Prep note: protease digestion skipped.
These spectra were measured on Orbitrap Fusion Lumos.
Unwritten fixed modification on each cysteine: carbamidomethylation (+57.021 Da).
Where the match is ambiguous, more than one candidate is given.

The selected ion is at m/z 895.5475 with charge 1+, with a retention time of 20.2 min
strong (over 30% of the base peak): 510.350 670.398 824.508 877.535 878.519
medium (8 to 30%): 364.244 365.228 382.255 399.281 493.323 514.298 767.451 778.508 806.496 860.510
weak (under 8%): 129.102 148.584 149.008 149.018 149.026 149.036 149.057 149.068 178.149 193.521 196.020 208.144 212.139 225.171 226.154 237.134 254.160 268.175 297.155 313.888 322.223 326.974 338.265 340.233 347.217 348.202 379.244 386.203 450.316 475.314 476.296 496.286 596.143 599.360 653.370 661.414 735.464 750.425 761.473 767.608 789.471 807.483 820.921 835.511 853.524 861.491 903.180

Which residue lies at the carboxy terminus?
Alanine, i.e. A.

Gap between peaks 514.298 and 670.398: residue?
Between the peaks lies a gap of 156.100, matching arginine (R), for which the residue mass is 156.101.

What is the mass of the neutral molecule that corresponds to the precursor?
The calculation (m/z − 1.00728) × 1 returns 894.540 Da.

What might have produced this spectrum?
KPRKPAGAA - 0.99

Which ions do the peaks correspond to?
* 878.519 = p-NH3+
* 670.398 = y7+
* 877.535 = p-H2O+
* 510.350 = b4+
* 382.255 = b3+
* 493.323 = b4-NH3+
* 514.298 = y6+
* 806.496 = b8+
* 767.451 = y8+
* 778.508 = a8+
* 750.425 = y8-NH3+
* 653.370 = y7-NH3+
* 386.203 = y5+
* 789.471 = b8-NH3+
* 735.464 = b7+
* 226.154 = b2+
* 661.414 = b6-NH3+
* 297.155 = PAGA internal
* 254.160 = PR internal

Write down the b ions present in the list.
b2, b3, b4, b7 and b8.

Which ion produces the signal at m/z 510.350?
m/z 510.350 is labelled b4+, which refers to the first 4 residues (KPRK), charge 1+.